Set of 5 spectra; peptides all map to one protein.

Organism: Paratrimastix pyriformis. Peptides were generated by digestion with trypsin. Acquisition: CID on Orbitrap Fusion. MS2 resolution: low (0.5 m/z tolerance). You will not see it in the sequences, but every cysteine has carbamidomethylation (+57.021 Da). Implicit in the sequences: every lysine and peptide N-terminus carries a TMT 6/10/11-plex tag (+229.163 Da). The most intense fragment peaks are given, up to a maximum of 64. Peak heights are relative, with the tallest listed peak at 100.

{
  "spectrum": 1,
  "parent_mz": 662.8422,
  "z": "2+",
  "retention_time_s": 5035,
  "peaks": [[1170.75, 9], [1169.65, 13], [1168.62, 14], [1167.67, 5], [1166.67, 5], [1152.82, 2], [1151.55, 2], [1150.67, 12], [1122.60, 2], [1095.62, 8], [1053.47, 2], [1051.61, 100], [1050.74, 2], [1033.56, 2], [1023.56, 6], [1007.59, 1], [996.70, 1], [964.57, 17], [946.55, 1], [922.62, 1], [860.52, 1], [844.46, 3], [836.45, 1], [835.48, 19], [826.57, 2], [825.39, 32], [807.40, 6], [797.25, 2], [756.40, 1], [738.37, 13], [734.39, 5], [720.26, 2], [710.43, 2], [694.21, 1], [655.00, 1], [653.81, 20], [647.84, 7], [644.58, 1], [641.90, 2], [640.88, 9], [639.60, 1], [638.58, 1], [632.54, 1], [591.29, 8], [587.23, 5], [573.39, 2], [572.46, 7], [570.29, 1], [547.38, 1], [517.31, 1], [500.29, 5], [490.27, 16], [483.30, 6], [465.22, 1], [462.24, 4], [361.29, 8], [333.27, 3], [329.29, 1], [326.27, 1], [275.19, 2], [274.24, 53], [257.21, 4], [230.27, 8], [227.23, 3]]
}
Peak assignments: [(257.21, "y2-NH3"), (274.24, "y2"), (333.27, "a1"), (361.29, "b1"), (462.24, "a2"), (483.30, "y4-NH3"), (490.27, "b2"), (500.29, "y4"), (587.23, "y5"), (591.29, "b3"), (653.81, "prec-H2O++"), (710.43, "a4"), (720.26, "b4-H2O"), (734.39, "y6"), (738.37, "b4"), (807.40, "b5-H2O"), (825.39, "b5"), (826.57, "b5 iso1"), (835.48, "y7"), (836.45, "y7 iso1"), (964.57, "y8"), (1023.56, "a7"), (1051.61, "b7"), (1122.60, "a8"), (1150.67, "b8"), (1151.55, "b8 iso1")]
Assignment: METFSPEVR (confident, 99%)

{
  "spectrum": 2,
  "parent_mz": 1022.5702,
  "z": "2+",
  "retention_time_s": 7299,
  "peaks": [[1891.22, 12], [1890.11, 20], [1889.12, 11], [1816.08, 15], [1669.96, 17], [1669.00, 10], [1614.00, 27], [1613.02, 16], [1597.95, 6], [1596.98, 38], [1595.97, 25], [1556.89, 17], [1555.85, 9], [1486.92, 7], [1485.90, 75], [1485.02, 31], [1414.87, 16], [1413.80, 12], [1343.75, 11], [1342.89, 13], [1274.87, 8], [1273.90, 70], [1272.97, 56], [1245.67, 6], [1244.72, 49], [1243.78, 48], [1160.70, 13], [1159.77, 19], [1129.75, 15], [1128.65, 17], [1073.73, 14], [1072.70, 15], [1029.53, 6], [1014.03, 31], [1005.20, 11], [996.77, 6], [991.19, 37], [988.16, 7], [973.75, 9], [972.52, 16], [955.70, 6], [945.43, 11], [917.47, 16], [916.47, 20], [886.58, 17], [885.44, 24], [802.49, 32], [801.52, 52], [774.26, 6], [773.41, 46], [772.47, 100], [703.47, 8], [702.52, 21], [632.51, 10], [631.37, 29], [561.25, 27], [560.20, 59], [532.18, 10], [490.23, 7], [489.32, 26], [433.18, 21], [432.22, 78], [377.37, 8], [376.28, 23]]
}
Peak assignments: [(376.28, "y1"), (377.37, "y1 iso1"), (432.22, "b2"), (433.18, "b2 iso1"), (489.32, "y2"), (490.23, "y2 iso1"), (532.18, "a3"), (560.20, "b3 or y3"), (631.37, "y4"), (632.51, "y4 iso1"), (702.52, "y5"), (703.47, "y5 iso1"), (772.47, "b5"), (773.41, "b5 iso1"), (801.52, "y6"), (802.49, "y6 iso1"), (885.44, "b6"), (886.58, "b6 iso1"), (916.47, "y7"), (955.70, "b7-NH3"), (972.52, "b7"), (1014.03, "prec-H2O++"), (1029.53, "b8"), (1072.70, "y9"), (1128.65, "b9"), (1129.75, "b9 iso1"), (1159.77, "y10"), (1160.70, "y10 iso1"), (1243.78, "b10"), (1272.97, "y11"), (1342.89, "b11"), (1343.75, "b11 iso1"), (1413.80, "b12"), (1485.02, "y13"), (1555.85, "b14"), (1595.97, "y14-NH3"), (1613.02, "y14"), (1669.00, "b15")]
Assignment: SDQPDLSGVDVAAALK (confident, 99%)

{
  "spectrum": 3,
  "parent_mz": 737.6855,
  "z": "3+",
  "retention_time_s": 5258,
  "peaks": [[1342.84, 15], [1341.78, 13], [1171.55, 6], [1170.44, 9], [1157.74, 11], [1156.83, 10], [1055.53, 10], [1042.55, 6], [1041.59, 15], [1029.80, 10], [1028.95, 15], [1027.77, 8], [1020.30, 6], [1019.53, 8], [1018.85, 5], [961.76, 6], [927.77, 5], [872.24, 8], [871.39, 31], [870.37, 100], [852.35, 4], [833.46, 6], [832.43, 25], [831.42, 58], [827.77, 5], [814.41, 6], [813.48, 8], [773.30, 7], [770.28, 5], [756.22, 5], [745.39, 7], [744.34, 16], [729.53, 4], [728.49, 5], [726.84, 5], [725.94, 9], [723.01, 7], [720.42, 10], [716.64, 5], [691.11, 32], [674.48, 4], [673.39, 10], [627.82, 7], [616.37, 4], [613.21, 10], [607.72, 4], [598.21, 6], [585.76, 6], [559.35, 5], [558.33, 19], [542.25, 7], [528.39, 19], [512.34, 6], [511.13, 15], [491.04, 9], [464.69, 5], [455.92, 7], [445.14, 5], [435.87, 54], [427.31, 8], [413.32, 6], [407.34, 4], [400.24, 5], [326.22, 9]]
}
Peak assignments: [(435.87, "y7++"), (445.14, "b2"), (528.39, "y9++"), (542.25, "y4"), (558.33, "b3"), (559.35, "b3 iso1"), (585.76, "y10++"), (613.21, "y5"), (691.11, "y12++"), (744.34, "b4"), (745.39, "b4 iso1"), (756.22, "y6-NH3"), (773.30, "y6"), (813.48, "b5-H2O"), (831.42, "b5"), (832.43, "b5 iso1"), (852.35, "y7-H2O"), (870.37, "y7"), (871.39, "y7 iso1"), (1041.59, "b7"), (1042.55, "b7 iso1"), (1055.53, "y9"), (1170.44, "y10"), (1171.55, "y10 iso1"), (1341.78, "b10")]
Assignment: NTIWSPIDGQPCADHDR (confident, 99%)

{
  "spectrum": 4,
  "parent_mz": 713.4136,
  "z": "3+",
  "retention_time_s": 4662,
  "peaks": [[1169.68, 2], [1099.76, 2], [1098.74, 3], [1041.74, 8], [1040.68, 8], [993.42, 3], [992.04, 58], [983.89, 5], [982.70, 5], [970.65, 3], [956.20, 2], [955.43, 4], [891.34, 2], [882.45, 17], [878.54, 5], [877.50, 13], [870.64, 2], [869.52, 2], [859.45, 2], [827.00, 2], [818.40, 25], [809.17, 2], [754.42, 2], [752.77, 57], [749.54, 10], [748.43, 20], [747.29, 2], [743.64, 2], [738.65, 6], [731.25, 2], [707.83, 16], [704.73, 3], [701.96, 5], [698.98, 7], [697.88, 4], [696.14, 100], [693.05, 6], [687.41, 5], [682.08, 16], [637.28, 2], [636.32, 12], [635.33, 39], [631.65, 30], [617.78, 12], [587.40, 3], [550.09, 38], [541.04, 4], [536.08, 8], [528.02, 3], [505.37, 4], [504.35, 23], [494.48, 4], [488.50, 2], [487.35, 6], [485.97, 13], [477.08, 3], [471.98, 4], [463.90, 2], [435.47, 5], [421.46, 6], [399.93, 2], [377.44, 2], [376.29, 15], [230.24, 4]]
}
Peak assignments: [(376.29, "y1"), (377.44, "y1 iso1"), (399.93, "b4++"), (435.47, "b5++"), (485.97, "b6++"), (487.35, "y2-NH3"), (488.50, "y2-NH3 iso1"), (504.35, "y2"), (505.37, "y2 iso1"), (550.09, "b7++"), (587.40, "b1"), (631.65, "b8++"), (635.33, "y3 or y8++"), (696.14, "b9++"), (748.43, "y4"), (749.54, "y4 iso1"), (752.77, "b10++"), (818.40, "b11++"), (869.52, "b5"), (870.64, "b5 iso1"), (877.50, "y5"), (878.54, "y5 iso1"), (882.45, "b12++"), (970.65, "b6"), (1040.68, "y6"), (1098.74, "b7"), (1099.76, "b7 iso1")]
Assignment: KGPGATQYEIMQK (confident, 99%)

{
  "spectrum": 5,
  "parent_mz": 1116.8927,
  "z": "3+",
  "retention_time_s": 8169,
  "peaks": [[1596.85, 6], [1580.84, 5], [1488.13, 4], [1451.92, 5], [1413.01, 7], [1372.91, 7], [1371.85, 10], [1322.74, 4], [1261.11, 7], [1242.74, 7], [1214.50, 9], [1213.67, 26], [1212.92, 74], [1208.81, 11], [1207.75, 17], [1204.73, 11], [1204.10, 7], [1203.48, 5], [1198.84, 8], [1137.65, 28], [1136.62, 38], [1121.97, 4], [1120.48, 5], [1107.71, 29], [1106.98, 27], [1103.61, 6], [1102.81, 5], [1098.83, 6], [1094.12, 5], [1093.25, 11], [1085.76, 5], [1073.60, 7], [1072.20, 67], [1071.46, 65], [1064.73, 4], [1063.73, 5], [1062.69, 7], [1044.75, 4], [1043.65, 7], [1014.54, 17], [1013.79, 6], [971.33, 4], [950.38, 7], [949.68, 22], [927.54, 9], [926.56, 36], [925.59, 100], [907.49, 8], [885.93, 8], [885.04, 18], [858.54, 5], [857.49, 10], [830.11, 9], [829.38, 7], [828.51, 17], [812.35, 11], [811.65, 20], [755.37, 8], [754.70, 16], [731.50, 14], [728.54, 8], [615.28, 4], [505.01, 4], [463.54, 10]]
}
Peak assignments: [(463.54, "y6++"), (615.28, "b3"), (728.54, "b4"), (731.50, "y4"), (811.65, "b11++"), (828.51, "y5"), (829.38, "y5 iso1"), (857.49, "b5"), (858.54, "b5 iso1"), (885.04, "b12++"), (907.49, "y6-H2O"), (925.59, "y6"), (926.56, "y6 iso1"), (949.68, "b13++"), (1043.65, "b6"), (1044.75, "b6 iso1"), (1062.69, "b15-H2O++"), (1071.46, "b15++"), (1106.98, "b16++"), (1136.62, "y8"), (1137.65, "y8 iso1"), (1207.75, "y9"), (1208.81, "y9 iso1"), (1212.92, "b18++"), (1242.74, "b8"), (1261.11, "b19++"), (1322.74, "y10"), (1371.85, "b9"), (1372.91, "b9 iso1"), (1451.92, "y11"), (1580.84, "y12")]
Assignment: WAQIEWAQEHLFEEDAPNPPPEEK (confident, 99%)

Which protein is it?
leucine--tRNA ligase (PAPYR_1880, A0ABQ8URH5).

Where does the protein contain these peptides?
WAQIEWAQEHLFEEDAPNPPPEEK (27-50), KGPGATQYEIMQK (163-175), NTIWSPIDGQPCADHDR (269-285), METFSPEVR (584-592), SDQPDLSGVDVAAALK (1029-1044).

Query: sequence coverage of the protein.
The peptides cover 79 of the 1165 residues, i.e. 7%.